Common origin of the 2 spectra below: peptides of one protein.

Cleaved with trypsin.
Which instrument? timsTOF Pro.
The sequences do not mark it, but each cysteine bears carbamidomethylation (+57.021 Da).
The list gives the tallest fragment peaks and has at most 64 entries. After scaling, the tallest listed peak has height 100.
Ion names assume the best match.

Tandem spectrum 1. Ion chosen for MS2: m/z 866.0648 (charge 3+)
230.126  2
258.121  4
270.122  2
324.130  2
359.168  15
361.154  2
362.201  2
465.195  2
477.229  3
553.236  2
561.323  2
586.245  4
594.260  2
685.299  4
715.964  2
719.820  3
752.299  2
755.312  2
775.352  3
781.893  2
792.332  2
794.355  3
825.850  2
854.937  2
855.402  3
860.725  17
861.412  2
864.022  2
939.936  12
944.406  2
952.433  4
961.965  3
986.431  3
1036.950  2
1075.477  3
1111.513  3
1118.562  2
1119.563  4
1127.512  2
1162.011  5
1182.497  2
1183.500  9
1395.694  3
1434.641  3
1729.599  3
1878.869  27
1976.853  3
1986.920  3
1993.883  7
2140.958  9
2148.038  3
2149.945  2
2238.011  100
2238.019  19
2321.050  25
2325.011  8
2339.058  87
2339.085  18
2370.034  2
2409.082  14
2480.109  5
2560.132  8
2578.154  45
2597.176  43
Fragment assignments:
| m/z | ion |
|---|---|
| 362.201 | y3 +NTK |
| 477.229 | y4 +D |
| 952.433 | y8 |
| 1182.497 | y10 +DD |
| 719.820 | y12²⁺ +KQ |
| 1878.869 | y16 |
| 939.936 | y16²⁺ |
| 1993.883 | y17 +D |
| 2140.958 | y18 +F |
| 2238.019 | y19 +P |
| 2339.058 | y20 +T |
| 258.121 | b2 +WA |
| 359.168 | b3 +T |
| 944.406 | b8 |
| 1976.853 | y17-NH3 |
| 2321.050 | y20-H2O |
| 1986.920 | b17-H2O |
| 230.126 | a2 |
| 586.245 | int(PFDPE) |
Proposed peptide: WATPFDPELTKQDDFNVDDNTK
Posterior probability: 0.99

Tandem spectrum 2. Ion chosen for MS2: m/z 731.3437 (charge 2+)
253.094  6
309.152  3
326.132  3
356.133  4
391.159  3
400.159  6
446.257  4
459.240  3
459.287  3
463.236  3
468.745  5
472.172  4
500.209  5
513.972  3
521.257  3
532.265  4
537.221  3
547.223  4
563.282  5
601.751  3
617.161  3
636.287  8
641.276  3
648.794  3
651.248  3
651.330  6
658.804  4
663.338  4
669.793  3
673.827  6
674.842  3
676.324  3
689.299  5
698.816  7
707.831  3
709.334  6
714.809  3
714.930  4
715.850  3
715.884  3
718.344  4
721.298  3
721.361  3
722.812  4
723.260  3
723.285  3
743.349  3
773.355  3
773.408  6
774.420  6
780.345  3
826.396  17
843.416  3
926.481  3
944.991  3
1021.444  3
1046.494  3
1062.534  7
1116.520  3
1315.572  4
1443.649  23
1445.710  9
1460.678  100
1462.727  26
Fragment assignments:
| m/z | ion |
|---|---|
| 446.257 | y4 |
| 826.396 | y7 +HQD |
| 463.236 | y8²⁺ +V |
| 1062.534 | y9 +H |
| 673.827 | y11²⁺ +HF |
| 253.094 | b2 +DH |
| 400.159 | b3 +F |
| 537.221 | b4 +H |
| 636.287 | b5 +V |
| 773.355 | b6 +H |
| 601.751 | b10²⁺ |
| 1315.572 | b11 +L |
| 500.209 | b8-NH3²⁺ |
Proposed peptide: DHFHVHQDGELK
Posterior probability: 0.99

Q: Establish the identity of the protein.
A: Thyroxine-binding globulin (LOC116065880, A0A8C9YIC8, Sander lucioperca).

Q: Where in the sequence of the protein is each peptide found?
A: WATPFDPELTKQDDFNVDDNTK (220-241), DHFHVHQDGELK (251-262).

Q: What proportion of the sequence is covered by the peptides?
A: Out of 422 residues, 34; that is 8%.